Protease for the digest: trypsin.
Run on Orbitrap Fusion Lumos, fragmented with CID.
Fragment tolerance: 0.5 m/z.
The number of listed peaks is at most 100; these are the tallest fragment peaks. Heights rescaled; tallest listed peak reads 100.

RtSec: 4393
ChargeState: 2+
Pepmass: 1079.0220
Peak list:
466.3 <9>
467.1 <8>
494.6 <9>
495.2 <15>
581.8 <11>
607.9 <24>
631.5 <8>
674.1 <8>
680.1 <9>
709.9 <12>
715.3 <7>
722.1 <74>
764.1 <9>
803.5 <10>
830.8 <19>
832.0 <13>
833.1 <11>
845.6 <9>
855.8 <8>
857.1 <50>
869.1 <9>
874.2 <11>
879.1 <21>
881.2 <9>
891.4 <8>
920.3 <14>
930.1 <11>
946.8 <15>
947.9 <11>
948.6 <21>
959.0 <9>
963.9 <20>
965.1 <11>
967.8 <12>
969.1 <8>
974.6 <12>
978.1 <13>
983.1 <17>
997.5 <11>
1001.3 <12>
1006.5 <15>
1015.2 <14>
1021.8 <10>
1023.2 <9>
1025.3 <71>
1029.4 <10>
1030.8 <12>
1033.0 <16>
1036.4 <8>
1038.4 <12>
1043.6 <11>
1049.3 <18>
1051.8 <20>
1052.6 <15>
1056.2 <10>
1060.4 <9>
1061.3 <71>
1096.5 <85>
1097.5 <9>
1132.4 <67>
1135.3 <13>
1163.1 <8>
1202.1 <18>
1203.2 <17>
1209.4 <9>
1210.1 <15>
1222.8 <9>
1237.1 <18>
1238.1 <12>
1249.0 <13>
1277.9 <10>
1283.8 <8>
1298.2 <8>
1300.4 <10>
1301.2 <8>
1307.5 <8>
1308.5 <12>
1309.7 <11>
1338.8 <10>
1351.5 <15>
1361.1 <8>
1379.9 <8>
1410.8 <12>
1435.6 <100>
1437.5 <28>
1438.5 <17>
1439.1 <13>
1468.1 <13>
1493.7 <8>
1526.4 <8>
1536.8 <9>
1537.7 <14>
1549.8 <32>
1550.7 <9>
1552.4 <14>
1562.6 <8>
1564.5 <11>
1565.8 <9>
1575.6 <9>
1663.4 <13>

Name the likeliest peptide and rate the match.
C[+125.0477]EHLNPEIAPAPQELQDK
Certainty: high, 99%
Runners-up: none in contention

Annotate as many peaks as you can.
857.1 (y(7)), 1025.3 (y(9) +PA), 1096.5 (y(10) +A), 1209.4 (y(11) +I), 1435.6 (y(13) +PE), 1549.8 (y(14) +N), 965.1 (y(17)²⁺ +EHL), 495.2 (b(3) +C[+125.0477]EH), 722.1 (b(5) +LN), 1061.3 (b(8) +PEI), 1132.4 (b(9) +A), 1300.4 (b(11) +PA), 467.1 (a(3)), 920.3 (a(7)), 1097.5 (y(10) isotope), 1550.7 (y(14) isotope)